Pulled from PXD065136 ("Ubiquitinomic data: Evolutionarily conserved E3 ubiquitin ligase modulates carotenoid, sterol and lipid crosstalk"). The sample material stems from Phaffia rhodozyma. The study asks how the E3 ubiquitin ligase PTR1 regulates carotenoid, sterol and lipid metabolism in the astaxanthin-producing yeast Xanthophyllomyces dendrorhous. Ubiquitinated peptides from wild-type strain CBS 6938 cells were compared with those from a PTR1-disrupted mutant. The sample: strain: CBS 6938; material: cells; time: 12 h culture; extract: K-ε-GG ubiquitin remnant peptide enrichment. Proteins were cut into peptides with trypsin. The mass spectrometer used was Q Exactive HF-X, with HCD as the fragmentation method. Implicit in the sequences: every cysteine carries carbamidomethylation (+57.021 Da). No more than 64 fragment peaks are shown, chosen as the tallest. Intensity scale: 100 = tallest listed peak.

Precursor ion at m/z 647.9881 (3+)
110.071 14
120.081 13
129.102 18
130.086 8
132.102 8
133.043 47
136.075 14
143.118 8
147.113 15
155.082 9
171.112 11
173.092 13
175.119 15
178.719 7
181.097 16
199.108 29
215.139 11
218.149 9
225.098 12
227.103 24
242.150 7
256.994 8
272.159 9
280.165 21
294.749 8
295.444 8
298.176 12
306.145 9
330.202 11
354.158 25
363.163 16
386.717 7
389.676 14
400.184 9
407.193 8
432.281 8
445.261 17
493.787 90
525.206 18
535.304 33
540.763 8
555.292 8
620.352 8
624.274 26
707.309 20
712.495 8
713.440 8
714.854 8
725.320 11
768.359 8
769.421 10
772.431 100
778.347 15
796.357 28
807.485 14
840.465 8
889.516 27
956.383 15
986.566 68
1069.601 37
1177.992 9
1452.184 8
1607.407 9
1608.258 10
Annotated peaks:
y1 +K: 147.113
y2 +A: 218.149
y4 +TI: 432.281
y8: 889.516
y8++: 445.261
y9 +P: 986.566
y9++: 493.787
b2 +SH: 225.098
b5 +GDQ: 525.206
b6 +V: 624.274
b7 +T: 725.320
b7++: 363.163
b8 +A: 796.357
b9 +C: 956.383
y1-H2O: 129.102
y1-NH3: 130.086
b7-H2O: 707.309
b7-H2O++: 354.158
b8-H2O: 778.347
b8-H2O++: 389.676
a8: 768.359
TA-H2O internal: 155.082
TA internal: 173.092
TI internal: 215.139
VTA internal: 272.159
GDQV internal: 400.184
PPNFV internal: 555.292
immonium H: 110.071
immonium F: 120.081
immonium C(cam): 133.043
Sequence: SHGDQVTACPPNFVTIAK (prob. 0.99)
Modified residues: only the fixed ones
Formula: C84H132N24O27S
Error: +0.5 ppm
Bonds covered: 10 of 17
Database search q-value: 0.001
Source protein: GMP synthase [glutamine-hydrolyzing] (A0A0F7SW37)
Residues: 147-164
Protein's organism: Phaffia rhodozyma
Observed mass: 1940.942 Da
Order not shown by the fragments: S1-H2, G3-Q5, P11-V14, T15-I16